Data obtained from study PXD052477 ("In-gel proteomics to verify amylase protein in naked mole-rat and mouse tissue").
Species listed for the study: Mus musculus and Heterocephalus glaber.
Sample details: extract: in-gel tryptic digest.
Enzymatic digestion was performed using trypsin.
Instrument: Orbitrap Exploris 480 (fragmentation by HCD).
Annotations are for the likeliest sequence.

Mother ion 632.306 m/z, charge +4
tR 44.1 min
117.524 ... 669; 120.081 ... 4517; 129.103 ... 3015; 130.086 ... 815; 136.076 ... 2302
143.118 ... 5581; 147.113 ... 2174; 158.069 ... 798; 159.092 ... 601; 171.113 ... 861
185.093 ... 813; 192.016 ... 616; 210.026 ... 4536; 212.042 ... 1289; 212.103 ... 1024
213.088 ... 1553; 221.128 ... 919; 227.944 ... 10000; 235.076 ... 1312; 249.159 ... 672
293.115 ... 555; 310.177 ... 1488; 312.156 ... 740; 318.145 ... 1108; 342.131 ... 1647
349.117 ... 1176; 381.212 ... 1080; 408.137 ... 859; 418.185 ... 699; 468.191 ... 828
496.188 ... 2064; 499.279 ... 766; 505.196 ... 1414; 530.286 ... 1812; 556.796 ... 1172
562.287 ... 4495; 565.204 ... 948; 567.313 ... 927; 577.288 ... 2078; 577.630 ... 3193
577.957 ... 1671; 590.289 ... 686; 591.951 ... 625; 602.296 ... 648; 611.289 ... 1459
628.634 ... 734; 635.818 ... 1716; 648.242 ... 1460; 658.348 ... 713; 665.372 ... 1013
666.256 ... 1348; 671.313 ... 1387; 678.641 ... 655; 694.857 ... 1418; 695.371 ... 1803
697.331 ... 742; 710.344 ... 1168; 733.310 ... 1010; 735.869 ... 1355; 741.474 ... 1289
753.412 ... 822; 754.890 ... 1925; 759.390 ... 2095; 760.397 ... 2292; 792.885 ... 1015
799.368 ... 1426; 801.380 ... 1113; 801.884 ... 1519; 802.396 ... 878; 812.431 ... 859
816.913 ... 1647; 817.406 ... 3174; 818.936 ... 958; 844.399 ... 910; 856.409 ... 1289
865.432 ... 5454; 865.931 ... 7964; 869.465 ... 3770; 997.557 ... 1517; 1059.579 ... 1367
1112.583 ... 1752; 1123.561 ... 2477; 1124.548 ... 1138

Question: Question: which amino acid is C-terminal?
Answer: K = lysine.

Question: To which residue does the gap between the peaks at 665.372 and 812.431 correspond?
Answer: Peak-to-peak difference 147.059; matches phenylalanine (F), residue mass 147.068.

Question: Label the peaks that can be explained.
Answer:
mz,ion
147.113,y1
665.372,y5
812.431,y6
869.465,y7
997.557,y8
499.279,y8++
1112.583,y9
556.796,y9++
694.857,y11++
759.390,y12++
816.913,y13++
865.432,y14++
577.288,y14+++
235.076,b2
349.117,b3
496.188,b4
129.103,y1-H2O
130.086,y1-NH3
856.409,y14-H2O++
565.204,b5-H2O
666.256,b6-H2O
468.191,a4
342.131,internal PDE
408.137,internal DEY
505.196,internal PDEY
120.081,imm F
136.076,imm Y
865.931,y14++ M+1

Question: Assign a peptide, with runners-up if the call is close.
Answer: M(ox)SNFSTIPDEYLDKGFSFQRK, 0.99

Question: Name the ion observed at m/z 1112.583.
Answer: You are looking at y9 at m/z 1112.583, which corresponds to the last 9 residues (DKGFSFQRK), charge 1+.

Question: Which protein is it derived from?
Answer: Sulfotransferase (LOC101704668, A0AAX6Q3V0, Heterocephalus glaber), residues 228 to 248; the same sequence is also encoded elsewhere (other genes: 1).

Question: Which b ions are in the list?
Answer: b2, b3 and b4.